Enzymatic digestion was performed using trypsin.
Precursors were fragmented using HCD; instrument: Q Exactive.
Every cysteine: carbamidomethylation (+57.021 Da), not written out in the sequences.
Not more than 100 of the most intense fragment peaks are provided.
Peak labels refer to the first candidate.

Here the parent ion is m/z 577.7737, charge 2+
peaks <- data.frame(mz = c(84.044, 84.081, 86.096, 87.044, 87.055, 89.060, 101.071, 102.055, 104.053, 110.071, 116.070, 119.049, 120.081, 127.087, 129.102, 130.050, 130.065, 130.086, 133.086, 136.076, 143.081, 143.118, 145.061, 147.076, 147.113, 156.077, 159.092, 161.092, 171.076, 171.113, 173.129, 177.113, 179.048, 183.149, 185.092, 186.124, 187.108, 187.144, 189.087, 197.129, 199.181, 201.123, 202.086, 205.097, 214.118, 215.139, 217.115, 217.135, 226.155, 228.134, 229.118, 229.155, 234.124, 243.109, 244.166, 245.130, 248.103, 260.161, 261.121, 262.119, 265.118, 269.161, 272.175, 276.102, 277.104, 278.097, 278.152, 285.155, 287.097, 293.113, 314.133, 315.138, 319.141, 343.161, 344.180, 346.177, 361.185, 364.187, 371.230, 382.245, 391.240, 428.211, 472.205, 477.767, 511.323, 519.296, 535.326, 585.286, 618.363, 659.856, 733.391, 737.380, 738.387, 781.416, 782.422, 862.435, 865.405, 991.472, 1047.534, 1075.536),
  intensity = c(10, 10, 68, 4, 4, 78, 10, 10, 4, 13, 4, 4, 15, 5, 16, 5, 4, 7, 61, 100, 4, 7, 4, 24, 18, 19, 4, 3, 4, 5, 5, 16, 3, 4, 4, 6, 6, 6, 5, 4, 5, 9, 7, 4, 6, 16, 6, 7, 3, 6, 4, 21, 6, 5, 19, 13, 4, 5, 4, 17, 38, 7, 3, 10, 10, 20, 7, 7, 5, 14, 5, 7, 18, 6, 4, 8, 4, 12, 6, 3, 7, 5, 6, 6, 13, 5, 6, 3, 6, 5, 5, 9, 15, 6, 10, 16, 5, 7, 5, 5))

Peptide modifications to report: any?
No.

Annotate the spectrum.
147.113 = y1 | 278.152 = y2 | 391.240 = y3 | 519.296 = y4 | 618.363 = y5 | 733.391 = y6 | 862.435 = y7 | 991.472 = y8 | 293.113 = b2 | 129.102 = y1-H2O | 130.086 = y1-NH3 | 265.118 = a2 | 343.161 = internal DVQ | 472.205 = internal EDVQ | 84.044 = immonium E-H2O | 84.081 = immonium K-NH3 | 86.096 = immonium L/I | 101.071 = immonium Q | 102.055 = immonium E | 104.053 = immonium M | 136.076 = immonium Y

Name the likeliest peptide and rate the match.
1) YEEDVQLMK: 99%

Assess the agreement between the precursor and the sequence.
Computed m/z 577.7735, giving +0.3 ppm error.

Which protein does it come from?
Beta-glucosidase 40 (BGLU40, Q9FZE0, Arabidopsis thaliana), residues 92 to 100; it is shared, with other genes numbering 2.